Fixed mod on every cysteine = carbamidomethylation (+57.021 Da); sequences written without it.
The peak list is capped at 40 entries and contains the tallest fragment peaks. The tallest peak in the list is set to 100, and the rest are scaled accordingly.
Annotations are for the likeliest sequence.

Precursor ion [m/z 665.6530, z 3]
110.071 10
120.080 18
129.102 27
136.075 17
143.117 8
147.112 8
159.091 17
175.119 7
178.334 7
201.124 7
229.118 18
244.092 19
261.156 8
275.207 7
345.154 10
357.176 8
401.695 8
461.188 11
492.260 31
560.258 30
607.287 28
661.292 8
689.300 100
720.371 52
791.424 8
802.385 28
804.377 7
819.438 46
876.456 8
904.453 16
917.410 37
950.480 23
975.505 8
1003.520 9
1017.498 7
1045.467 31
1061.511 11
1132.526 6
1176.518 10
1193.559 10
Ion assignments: 129.102 y1-H2O; 147.112 y1; 201.124 internal-VE-CO; 229.118 internal-VE; 244.092 internal-DQ; 275.207 y2; 357.176 internal-IDQ; 461.188 b4; 492.260 y4; 560.258 b5; 607.287 y5; 689.300 b6; 720.371 y6; 802.385 b7; 819.438 y7; 917.410 b8; 950.480 y8; 1045.467 b9; 1061.511 y9-NH3; 1176.518 b10; 1193.559 y10
Likeliest peptide: M(ox)VT(-h2o)MVEIDQMVIDGCKK
Estimated confidence: 50%
Runners-up: MVT(-h2o)M(ox)VEIDQMVIDGCKK [30%]; MVTM(ox)VE(-h2o)IDQMVIDGCKK [10%]
From protein: Spermine synthase (SMS, P52788); Protein's organism: Homo sapiens; Precursor neutral mass: 1993.937 Da

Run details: The specimen is from Homo sapiens. Digestion: trypsin. Instrument = Orbitrap Fusion Lumos; fragmentation = HCD.